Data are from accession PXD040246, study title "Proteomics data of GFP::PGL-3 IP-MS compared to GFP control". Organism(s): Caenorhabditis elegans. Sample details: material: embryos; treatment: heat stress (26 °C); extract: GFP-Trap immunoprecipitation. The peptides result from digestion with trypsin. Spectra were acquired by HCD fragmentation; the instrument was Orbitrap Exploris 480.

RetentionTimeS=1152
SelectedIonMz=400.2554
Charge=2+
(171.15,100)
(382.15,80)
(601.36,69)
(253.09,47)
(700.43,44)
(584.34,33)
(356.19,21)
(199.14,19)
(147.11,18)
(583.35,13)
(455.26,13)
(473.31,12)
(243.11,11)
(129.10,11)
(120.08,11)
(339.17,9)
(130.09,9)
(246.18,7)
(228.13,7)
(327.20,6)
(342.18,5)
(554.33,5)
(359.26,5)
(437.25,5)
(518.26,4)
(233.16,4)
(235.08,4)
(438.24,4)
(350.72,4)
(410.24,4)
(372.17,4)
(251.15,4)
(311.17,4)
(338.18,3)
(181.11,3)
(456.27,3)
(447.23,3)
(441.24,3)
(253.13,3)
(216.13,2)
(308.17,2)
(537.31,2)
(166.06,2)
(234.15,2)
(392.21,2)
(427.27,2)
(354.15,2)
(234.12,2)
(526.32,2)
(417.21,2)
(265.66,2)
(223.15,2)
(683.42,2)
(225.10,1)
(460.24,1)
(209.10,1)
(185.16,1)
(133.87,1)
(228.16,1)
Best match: VVQNLVK
Certainty: confident
Formula: C36H66N10O10 | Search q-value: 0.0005 | Taxon: Caenorhabditis elegans | Neutral mass: 798.496 Da
Matched peaks:
| m/z | ion |
|---|---|
| 147.11 | y1 |
| 246.18 | y2 |
| 359.26 | y3 |
| 473.31 | y4 |
| 601.36 | y5 |
| 700.43 | y6 |
| 350.72 | y6^2 |
| 199.14 | b2 |
| 327.20 | b3 |
| 441.24 | b4 |
| 554.33 | b5 |
| 129.10 | y1-18 |
| 130.09 | y1-17 |
| 584.34 | y5-17 |
| 171.15 | a2 |
| 228.13 | VQ internal |
| 243.11 | QN internal |
| 342.18 | VQN internal |
| 356.19 | QNL internal |
| 455.26 | VQNL internal |